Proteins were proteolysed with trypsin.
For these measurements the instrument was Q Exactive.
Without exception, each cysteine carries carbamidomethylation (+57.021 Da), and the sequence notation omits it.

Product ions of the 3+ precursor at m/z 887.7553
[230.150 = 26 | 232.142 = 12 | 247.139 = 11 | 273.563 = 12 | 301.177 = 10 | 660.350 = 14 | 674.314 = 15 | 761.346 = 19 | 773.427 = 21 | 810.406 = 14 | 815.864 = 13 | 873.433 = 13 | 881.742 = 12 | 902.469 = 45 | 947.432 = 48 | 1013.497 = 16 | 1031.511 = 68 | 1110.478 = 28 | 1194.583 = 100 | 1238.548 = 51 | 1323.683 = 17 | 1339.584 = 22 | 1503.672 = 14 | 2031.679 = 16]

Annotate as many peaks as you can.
{"int(TK)": 230.150, "y2": 232.142, "y6": 660.350, "b6": 674.314, "b7": 761.346, "y7": 773.427, "b13²⁺": 815.864, "prec-H2O³⁺": 881.742, "y8": 902.469, "b8": 947.432, "y9-H2O": 1013.497, "y9": 1031.511, "b9": 1110.478, "y10": 1194.583, "b10": 1238.548, "b11": 1339.584}

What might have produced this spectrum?
SRTEAESWYQTKYEELQQTAGR
Match confidence: firm

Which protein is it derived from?
Keratin, type II cytoskeletal 5 (KRT5, P13647, Homo sapiens), residues 353 to 374.